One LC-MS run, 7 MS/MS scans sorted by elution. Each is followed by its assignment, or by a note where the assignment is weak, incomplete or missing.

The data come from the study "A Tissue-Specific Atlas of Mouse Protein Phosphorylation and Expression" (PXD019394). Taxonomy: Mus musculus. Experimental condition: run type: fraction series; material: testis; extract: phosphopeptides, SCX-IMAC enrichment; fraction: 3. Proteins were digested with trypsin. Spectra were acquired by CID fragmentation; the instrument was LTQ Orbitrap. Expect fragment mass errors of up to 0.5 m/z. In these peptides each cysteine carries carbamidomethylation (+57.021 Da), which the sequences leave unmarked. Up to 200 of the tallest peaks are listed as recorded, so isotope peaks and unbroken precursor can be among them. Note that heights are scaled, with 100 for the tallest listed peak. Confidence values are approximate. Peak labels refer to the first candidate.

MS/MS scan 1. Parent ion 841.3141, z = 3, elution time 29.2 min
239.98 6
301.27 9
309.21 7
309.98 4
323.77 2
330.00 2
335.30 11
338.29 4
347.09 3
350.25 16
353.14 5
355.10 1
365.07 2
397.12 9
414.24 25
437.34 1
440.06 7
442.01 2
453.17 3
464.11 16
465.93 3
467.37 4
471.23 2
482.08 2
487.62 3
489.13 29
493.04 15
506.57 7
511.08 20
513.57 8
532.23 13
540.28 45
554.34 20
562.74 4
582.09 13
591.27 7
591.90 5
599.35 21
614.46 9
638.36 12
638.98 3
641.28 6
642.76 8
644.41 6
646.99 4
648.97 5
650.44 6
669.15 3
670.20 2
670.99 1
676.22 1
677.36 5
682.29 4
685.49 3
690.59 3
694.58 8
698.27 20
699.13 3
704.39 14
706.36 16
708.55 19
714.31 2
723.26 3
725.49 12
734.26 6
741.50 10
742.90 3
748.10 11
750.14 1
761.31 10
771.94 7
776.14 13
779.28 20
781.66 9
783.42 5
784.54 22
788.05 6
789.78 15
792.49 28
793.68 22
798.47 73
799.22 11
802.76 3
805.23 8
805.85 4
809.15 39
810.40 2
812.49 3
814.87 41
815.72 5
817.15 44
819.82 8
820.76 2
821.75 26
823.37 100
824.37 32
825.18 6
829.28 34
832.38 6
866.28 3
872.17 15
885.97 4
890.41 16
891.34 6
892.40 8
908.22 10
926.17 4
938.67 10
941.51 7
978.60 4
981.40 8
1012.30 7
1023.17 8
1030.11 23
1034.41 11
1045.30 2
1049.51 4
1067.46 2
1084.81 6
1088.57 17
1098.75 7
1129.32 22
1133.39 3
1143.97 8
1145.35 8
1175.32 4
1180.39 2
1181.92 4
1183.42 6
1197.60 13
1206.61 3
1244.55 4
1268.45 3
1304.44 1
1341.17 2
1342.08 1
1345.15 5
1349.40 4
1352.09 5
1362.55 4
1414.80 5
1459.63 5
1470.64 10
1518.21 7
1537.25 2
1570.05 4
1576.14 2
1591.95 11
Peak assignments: 823.37: b17-H3PO4(2+); 798.47: y14(2+); 809.15: p-H3PO4(3+); 829.28: b16(2+); 1030.11: b20(2+); 1129.32: y21(2+); 779.28: y6; 464.11: y3; 532.23: b5-H2O; 335.30: y2; 1034.41: y9-H2O; 761.31: y6-H2O; 1470.64: b14; 741.50: y13-H2O(2+) or b8-H3PO4; 819.82: b16-H2O(2+); 981.40: y8; 1183.42: b11; 734.26: b7-H2O; 885.97: y16(2+); 1268.45: y11; 866.28: y7
Peptide: S[Phospho]PTPSTTSSPCASEADSGEEECR
Confidence in the match: 55%
Alternative assignments: SPT[Phospho]PSTTSSPCASEADSGEEECR (prob. 15%); SPTPS[Phospho]TTSSPCASEADSGEEECR (prob. 15%); SPTPSTTSS[Phospho]PCASEADSGEEECR (prob. 5%)
From protein: Protein phosphatase Slingshot homolog 2 (Ssh2, Q5SW75)

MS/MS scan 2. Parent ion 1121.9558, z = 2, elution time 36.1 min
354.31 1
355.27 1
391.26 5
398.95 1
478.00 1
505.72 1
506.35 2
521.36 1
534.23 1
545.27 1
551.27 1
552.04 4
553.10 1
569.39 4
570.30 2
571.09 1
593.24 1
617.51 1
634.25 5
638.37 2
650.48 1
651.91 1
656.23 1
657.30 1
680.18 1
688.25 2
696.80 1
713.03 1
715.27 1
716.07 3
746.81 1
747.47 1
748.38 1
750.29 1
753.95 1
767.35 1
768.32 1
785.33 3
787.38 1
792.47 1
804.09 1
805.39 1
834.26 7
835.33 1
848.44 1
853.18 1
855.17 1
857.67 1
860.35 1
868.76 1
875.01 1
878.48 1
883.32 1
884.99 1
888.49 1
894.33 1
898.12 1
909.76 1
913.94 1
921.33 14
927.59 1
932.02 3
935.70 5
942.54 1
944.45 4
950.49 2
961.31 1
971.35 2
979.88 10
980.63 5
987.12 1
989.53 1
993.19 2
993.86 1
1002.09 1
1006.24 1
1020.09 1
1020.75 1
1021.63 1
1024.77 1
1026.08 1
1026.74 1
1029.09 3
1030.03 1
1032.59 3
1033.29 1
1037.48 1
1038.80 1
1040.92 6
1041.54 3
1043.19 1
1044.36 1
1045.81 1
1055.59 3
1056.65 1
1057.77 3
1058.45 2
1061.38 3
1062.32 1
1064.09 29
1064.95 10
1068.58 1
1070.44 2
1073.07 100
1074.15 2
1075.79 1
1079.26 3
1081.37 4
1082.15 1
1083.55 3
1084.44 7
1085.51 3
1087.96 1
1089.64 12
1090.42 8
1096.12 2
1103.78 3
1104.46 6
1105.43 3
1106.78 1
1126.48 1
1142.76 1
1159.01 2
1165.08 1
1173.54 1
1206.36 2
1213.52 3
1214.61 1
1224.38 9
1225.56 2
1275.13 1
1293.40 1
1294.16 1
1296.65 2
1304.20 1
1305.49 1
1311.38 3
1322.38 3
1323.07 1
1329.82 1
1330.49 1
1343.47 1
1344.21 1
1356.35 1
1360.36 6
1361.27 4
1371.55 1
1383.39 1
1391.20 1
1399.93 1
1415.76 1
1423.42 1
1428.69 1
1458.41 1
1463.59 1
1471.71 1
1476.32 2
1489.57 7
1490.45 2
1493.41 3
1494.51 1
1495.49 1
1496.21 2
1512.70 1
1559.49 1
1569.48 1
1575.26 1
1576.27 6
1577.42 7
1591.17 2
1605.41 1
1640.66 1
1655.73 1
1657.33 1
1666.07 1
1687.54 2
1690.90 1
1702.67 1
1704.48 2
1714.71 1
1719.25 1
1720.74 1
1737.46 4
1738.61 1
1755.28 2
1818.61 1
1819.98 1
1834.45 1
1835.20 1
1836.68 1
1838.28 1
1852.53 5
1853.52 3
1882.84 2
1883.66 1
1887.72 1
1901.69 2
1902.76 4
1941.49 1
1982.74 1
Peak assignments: 1073.07: p-H3PO4(2+); 921.33: y8; 979.88: y17-H3PO4(2+); 1224.38: b11-H3PO4; 1489.57: y12; 834.26: y7; 1084.44: y9; 1360.36: y11; 1852.53: b16; 391.26: y3; 634.25: y5; 1737.46: b15; 569.39: b6-H3PO4; 1361.27: y11 isotope; 944.45: y16-H3PO4(2+); 1213.52: y10; 1061.38: b10-H3PO4; 1311.38: b12-H3PO4; 1085.51: y9 isotope; 1322.38: b11; 785.33: b8-H3PO4; 1853.52: b16 isotope; 1901.69: b17-H3PO4; 993.19: y16(2+); 1490.45: y12 isotope; 570.30: b6-H3PO4 isotope; 1225.56: b11-H3PO4 isotope; 1214.61: y10 isotope; 1738.61: b15 isotope; 1062.32: b10-H3PO4 isotope; 835.33: y7 isotope
Peptide: SVAS[Phospho]NQSEM[Oxidation]EYSSLQDM[Oxidation]PK
Confidence in the match: 85%
Alternative assignments: SVASNQS[Phospho]EM[Oxidation]EYSSLQDM[Oxidation]PK (prob. 10%)
Matched intensity: 44% | From protein: Cell cycle and apoptosis regulator protein 2 (Ccar2, Q8VDP4)

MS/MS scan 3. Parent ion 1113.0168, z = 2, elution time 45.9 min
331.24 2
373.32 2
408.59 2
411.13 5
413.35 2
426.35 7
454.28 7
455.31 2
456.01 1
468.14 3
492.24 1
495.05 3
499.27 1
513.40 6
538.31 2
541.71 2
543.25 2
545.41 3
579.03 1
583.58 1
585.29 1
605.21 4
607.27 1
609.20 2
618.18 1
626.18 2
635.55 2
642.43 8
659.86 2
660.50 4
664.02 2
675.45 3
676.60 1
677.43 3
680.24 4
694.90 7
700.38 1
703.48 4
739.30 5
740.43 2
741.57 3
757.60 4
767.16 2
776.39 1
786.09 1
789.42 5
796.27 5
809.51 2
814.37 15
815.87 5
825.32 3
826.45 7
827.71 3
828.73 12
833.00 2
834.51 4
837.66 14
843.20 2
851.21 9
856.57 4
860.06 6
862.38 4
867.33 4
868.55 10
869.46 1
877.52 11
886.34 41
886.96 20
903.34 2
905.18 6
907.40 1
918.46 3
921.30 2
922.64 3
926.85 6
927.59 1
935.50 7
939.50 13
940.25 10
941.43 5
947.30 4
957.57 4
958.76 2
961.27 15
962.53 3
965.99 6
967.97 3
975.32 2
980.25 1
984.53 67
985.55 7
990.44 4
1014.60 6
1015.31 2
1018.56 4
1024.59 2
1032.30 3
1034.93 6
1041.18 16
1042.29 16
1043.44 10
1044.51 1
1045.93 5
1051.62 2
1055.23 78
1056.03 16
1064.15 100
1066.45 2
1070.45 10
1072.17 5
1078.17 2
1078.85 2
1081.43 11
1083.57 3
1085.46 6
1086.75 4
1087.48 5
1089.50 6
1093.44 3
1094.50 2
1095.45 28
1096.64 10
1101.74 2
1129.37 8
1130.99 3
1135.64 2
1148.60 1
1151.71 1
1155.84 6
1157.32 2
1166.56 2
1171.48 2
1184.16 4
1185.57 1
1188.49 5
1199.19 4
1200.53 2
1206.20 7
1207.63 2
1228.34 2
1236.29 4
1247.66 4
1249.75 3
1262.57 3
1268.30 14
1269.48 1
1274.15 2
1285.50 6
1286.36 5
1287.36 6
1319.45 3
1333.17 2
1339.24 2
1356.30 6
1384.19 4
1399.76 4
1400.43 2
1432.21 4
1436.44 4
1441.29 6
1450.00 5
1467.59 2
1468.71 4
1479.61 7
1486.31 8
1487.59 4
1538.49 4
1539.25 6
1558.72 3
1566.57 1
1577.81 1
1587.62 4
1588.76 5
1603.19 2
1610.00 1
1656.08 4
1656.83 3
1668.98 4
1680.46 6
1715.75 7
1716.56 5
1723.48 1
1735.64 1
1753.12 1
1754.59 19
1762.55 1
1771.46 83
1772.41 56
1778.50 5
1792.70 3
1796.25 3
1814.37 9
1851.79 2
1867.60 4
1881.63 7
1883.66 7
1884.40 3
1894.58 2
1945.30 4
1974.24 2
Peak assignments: 1064.15: p-H3PO4(2+); 1771.46: y17; 984.53: y19(2+); 1772.41: y17 isotope; 886.34: y17(2+); 1095.45: b12-H2O; 1754.59: y17-NH3; 1041.18: y9; 1268.30: y12-H2O; 837.66: y16(2+) or y17-H3PO4(2+); 939.50: b10; 828.73: y16-H2O(2+); 877.52: y17-H2O(2+); 940.25: y8; 1096.64: b12-H2O isotope; 851.21: y7-H2O; 1486.31: y14; 1715.75: b18; 454.28: b5; 1883.66: b20-H3PO4; 1285.50: b14; 1188.49: y12-H3PO4; 411.13: y3; 739.30: b8; 1716.56: b18 isotope; 941.43: y8 isotope; 1587.62: y15; 455.31: b5 isotope; 740.43: b8 isotope; 1269.48: y12-H2O isotope
Peptide: SGLPVPSTSISSATAEDDVS[Phospho]PK
Confidence in the match: 90%
Matched intensity: 44% | From protein: Acrosomal protein KIAA1210 (Kiaa1210, E9Q0C6)

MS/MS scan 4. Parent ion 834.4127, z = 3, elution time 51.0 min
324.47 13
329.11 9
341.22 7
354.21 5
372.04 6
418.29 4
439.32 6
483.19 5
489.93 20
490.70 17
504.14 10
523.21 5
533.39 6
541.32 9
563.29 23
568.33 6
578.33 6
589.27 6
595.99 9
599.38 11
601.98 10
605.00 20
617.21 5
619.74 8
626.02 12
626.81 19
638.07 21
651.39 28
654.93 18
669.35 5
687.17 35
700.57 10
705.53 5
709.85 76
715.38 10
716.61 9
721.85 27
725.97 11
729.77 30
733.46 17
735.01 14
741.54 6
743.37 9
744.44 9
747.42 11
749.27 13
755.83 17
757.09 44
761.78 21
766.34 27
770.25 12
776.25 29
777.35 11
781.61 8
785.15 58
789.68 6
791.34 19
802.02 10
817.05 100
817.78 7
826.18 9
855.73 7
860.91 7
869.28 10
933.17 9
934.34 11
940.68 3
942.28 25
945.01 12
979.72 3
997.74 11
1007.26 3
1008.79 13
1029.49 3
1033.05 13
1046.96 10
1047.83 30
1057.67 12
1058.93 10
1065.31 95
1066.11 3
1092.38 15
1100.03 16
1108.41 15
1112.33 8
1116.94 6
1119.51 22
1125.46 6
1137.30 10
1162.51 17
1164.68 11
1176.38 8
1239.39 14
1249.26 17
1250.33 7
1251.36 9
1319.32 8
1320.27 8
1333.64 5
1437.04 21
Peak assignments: 1065.31: y9; 709.85: b15-H2O(2+); 761.78: y14(2+); 733.46: y13(2+); 749.27: y6-H2O; 626.02: b13(2+); 802.02: p-H3PO4(3+); 1251.36: y11; 781.61: b8; 341.22: y3-H3PO4; 855.73: y17-H3PO4(2+); 860.91: y16(2+); 439.32: y3; 589.27: y5-H2O; 533.39: y9(2+); 1066.11: y9 isotope; 979.72: b10
Peptide: SLVSPIPSPTGTISVPNSCPAS[Phospho]PR
Confidence in the match: 60%
Alternative assignments: SLVSPIPSPTGTISVPNS[Phospho]CPASPR (prob. 30%)
From protein: Forkhead box protein K1 (Foxk1, P42128)

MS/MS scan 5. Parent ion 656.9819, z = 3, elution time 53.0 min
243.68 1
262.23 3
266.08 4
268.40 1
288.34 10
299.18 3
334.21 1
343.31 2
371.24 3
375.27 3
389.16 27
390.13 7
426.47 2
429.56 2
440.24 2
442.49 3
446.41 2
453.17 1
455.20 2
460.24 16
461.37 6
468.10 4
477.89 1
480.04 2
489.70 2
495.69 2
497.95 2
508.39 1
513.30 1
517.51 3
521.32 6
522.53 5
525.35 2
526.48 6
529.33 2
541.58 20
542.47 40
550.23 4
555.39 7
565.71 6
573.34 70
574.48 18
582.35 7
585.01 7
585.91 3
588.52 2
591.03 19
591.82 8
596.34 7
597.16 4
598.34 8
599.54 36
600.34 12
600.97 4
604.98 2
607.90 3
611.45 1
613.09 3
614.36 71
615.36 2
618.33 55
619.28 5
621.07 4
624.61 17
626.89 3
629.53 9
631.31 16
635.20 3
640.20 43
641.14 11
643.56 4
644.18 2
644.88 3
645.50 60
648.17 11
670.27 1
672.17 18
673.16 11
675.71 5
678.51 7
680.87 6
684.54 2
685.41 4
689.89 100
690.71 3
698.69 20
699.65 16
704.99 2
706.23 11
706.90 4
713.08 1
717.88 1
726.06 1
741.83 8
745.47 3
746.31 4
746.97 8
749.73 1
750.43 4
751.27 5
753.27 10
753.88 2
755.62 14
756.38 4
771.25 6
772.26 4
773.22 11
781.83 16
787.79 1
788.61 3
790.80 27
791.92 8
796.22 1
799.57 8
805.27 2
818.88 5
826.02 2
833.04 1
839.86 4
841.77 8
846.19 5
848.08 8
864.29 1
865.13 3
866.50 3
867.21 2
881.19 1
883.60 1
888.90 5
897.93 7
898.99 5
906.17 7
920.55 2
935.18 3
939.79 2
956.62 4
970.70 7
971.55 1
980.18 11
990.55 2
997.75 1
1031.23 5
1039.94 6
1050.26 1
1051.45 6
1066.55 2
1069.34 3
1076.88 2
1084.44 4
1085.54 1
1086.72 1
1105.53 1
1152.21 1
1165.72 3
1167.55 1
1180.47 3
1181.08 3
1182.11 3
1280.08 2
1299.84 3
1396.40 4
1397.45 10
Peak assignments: 689.89: b14-H2O(2+); 573.34: y5; 640.20: b13-H2O(2+); 542.47: y10-H2O(2+); 599.54: y11(2+); 389.16: y3; 790.80: b16(2+); 698.69: b14(2+); 574.48: y5 isotope; 624.61: p-H3PO4(3+); 781.83: b16-H2O(2+); 460.24: y4; 755.62: b15(2+); 706.23: b15-H3PO4(2+); 841.77: b17(2+); 390.13: y3 isotope; 771.25: b8; 461.37: y4 isotope; 772.26: b8 isotope; 1396.40: b14
Peptide: ASVGS[Phospho]DSSPAEQTVLATLR
Confidence in the match: 50%
Alternative assignments: AS[Phospho]VGSDSSPAEQTVLATLR (prob. 45%)
From protein: Testicular spindle-associated protein SHCBP1L (Shcbp1l, Q3TTP0)

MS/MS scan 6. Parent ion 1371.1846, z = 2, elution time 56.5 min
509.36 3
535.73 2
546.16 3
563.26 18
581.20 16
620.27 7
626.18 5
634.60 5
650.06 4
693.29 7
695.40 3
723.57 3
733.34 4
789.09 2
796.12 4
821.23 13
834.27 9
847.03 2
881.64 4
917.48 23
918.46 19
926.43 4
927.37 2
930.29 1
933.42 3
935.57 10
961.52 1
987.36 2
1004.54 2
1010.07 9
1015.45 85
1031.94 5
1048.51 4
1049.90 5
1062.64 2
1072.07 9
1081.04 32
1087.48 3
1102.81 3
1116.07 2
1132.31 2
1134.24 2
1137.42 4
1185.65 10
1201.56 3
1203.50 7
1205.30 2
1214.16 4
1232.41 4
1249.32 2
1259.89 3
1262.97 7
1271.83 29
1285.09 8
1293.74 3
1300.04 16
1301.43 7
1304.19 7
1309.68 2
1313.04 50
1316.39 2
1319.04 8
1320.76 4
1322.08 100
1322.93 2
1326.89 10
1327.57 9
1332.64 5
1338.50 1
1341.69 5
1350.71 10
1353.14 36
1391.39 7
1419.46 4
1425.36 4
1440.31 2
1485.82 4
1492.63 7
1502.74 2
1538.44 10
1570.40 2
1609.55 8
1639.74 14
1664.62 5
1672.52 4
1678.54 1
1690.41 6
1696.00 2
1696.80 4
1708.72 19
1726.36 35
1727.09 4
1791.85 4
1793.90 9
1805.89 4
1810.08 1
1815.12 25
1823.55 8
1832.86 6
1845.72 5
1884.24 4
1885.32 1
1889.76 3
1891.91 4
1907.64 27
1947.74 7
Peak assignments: 1322.08: p-H3PO4(2+); 1015.45: y9; 1081.04: y22(2+); 1271.83: y27-H3PO4(2+) or y26(2+); 1907.64: y19; 917.48: y9-H3PO4; 1708.72: b19-H2O; 563.26: b6-H2O; 581.20: b6; 1639.74: b18; 821.23: y7; 1185.65: b14-H2O; 1350.71: b15; 1538.44: y14; 1793.90: y17; 1072.07: y22-H2O(2+); 834.27: b9; 1609.55: y15; 1391.39: y13; 626.18: y6-H3PO4; 1332.64: b15-H2O; 1696.80: y16; 1805.89: b20-H2O; 1137.42: y23(2+); 1889.76: y19-H2O; 1004.54: y10-H3PO4; 1316.39: y12-H2O
Peptide: TPGVLLPGVGGPSAFGMTSPPPPTS[Phospho]PSR
Confidence in the match: 75%
Alternative assignments: TPGVLLPGVGGPSAFGMTSPPPPTSPS[Phospho]R (prob. 10%); TPGVLLPGVGGPSAFGMTSPPPPT[Phospho]SPSR (prob. 10%)
From protein: E1A-binding protein p400 (Ep400, Q8CHI8)

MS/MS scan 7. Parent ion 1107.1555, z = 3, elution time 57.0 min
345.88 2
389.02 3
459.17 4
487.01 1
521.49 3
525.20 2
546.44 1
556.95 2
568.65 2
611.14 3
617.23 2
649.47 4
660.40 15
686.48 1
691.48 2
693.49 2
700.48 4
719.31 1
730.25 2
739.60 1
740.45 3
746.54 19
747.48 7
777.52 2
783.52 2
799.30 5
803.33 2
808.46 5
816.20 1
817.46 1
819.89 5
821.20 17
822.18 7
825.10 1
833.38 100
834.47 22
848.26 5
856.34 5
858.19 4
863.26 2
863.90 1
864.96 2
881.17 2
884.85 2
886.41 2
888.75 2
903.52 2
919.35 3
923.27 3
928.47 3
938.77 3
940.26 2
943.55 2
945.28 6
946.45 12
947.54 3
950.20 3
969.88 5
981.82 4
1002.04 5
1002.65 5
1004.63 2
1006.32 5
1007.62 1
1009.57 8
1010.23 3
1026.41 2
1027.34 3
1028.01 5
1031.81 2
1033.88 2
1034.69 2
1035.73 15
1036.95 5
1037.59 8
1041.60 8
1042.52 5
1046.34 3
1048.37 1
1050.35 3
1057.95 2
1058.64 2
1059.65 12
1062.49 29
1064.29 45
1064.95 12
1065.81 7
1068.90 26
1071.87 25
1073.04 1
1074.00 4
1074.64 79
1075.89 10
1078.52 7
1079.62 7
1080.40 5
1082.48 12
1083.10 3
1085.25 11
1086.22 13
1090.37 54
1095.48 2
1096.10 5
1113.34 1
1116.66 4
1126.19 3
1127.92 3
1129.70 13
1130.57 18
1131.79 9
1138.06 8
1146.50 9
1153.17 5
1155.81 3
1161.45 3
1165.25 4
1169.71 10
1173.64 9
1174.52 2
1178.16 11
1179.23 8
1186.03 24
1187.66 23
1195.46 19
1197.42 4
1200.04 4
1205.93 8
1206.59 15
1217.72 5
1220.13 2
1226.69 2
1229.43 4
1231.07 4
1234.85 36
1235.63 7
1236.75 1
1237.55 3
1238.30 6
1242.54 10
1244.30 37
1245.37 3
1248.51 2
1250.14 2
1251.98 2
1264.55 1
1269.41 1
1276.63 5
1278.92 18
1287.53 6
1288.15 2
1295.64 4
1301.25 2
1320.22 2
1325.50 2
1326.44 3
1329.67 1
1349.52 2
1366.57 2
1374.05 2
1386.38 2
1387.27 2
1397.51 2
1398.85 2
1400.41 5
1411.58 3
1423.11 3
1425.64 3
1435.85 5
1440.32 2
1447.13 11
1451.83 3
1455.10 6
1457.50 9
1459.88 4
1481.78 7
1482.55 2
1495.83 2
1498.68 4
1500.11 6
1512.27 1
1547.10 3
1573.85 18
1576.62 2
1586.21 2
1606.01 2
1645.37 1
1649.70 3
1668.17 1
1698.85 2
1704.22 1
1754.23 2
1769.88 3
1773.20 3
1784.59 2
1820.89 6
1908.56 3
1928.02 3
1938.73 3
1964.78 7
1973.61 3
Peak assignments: 833.38: y7; 1074.64: p-H3PO4(3+); 1244.30: b23(2+); 1234.85: b23-H2O(2+); 1187.66: b22(2+); 834.47: y7 isotope; 746.54: y6; 1195.46: b23-H3PO4(2+); 1130.57: y10; 1035.73: y19(2+); 946.45: y8; 1059.65: y9; 1041.60: y9-H2O; 747.48: y6 isotope; 1276.63: y23(2+); 1217.72: y11; 1973.61: b18; 1046.34: b20-H3PO4(2+); 947.54: y8 isotope; 1220.13: y22(2+)
Peptide: LLGS[Phospho]SDDLSS[Phospho]DSEGHIAEESALLSPQQAFR
Confidence in the match: 20%
Alternative assignments: LLGSS[Phospho]DDLSS[Phospho]DSEGHIAEESALLSPQQAFR (prob. 20%); LLGS[Phospho]SDDLS[Phospho]SDSEGHIAEESALLSPQQAFR (prob. 15%); LLGSS[Phospho]DDLS[Phospho]SDSEGHIAEESALLSPQQAFR (prob. 15%)